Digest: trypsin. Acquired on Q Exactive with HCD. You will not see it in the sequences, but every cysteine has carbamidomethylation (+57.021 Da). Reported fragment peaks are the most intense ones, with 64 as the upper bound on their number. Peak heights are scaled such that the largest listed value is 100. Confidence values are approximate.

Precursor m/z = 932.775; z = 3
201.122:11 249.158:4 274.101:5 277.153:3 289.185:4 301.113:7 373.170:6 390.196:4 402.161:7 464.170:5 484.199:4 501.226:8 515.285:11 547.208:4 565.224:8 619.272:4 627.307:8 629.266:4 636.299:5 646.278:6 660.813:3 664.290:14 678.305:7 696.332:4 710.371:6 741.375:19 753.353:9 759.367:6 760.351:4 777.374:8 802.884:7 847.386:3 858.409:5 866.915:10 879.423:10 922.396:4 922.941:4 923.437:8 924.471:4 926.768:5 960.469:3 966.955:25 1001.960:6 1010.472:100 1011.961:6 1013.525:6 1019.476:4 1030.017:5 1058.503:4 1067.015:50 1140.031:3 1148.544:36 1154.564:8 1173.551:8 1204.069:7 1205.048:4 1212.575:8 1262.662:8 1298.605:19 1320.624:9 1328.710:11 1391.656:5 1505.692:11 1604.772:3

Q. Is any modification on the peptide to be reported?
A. Modifications to report: none.

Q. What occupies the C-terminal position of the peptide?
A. K, that is, lysine.

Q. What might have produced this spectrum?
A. VTGDQYISAEQVNAFCGSKPEPEAAK
Assignment confidence: 0.99
Runners-up: -

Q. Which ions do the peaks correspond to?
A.
b2: 201.12
internal YI-CO: 249.16
internal TGD: 274.10
internal YI: 277.15
y3: 289.19
internal GDQ: 301.11
b4: 373.17
internal TGDQ: 402.16
b5-NH3: 484.20
b5: 501.23
y5: 515.29
a6: 636.30
b6-H2O: 646.28
y12²⁺: 660.81
b6: 664.29
y13²⁺: 696.33
y7: 741.38
y14²⁺: 753.35
b7-H2O: 759.37
b7-NH3: 760.35
b7: 777.37
y15²⁺: 802.88
b8-NH3: 847.39
y16-NH3²⁺: 858.41
y16²⁺: 866.92
precursor-H2O³⁺: 926.77
y18²⁺: 966.96
y19-NH3²⁺: 1001.96
y19²⁺: 1010.47
y10: 1013.53
y20-NH3²⁺: 1058.50
y20²⁺: 1067.02
y21-NH3²⁺: 1140.03
y21²⁺: 1148.54
y11: 1173.55
y22-NH3²⁺: 1204.07
y22²⁺: 1212.58
y24²⁺: 1298.61
y12: 1320.62
y13: 1391.66
y14: 1505.69
y15: 1604.77

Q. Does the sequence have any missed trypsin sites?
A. No.